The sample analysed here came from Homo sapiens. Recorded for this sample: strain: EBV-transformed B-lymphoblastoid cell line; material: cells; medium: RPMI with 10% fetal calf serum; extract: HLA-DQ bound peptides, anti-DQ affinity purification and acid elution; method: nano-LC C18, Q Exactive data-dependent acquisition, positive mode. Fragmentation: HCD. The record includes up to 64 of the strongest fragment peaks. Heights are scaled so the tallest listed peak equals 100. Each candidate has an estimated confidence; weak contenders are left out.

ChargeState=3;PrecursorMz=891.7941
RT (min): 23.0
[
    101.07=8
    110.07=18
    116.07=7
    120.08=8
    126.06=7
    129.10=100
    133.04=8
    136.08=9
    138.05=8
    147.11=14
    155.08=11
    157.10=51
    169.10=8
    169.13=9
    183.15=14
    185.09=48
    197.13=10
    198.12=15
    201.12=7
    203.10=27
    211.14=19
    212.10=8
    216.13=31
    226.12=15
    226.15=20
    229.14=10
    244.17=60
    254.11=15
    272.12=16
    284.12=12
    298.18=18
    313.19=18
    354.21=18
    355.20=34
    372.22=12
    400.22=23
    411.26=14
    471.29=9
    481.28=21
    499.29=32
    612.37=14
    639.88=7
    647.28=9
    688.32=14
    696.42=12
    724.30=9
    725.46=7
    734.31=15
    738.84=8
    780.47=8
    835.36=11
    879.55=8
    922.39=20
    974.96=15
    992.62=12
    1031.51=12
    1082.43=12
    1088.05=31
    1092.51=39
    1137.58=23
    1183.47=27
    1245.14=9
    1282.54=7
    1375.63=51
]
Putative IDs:
  SPSKVILPRGGSVLVTC(cam)STSC(cam)DQPK (high)
Mods: carbamidomethylation on C17 and carbamidomethylation on C21
Theoretical neutral mass: 2672.3626 Da
Mass error: -0.8 ppm
Explained intensity: 74%
Protein: Intercellular adhesion molecule 1 (ICAM1, P05362)
Observed mass: 2672.360 Da
Stretches of unproven order: S1-P2, P8-V13, C21-D22
Ion assignments:
mz,ion
147.11,y1
244.17,y2
372.22,y3
647.28,y5
734.31,y6
835.36,y7
922.39,y8
1082.43,y9
1183.47,y10
1282.54,y11
974.96,y18^2
1031.51,y19^2
1088.05,y20^2
1137.58,y21^2
1245.14,y23^2
185.09,b2
272.12,b3
400.22,b4
499.29,b5
612.37,b6
725.46,b7
639.88,b13^2
696.42,b14^2
129.10,y1-H2O
226.15,y2-H2O
354.21,y3-H2O
355.20,y3-NH3
738.84,y13-H2O^2
254.11,b3-H2O
481.28,b5-H2O
298.18,b6-NH3^2
157.10,a2
471.29,a5
183.15,LP-CO internal
198.12,QP-CO internal
201.12,VT internal
211.14,LP internal
216.13,SK internal
226.12,QP internal
313.19,PSK internal
101.07,Imm-Q
133.04,Imm-C(cam)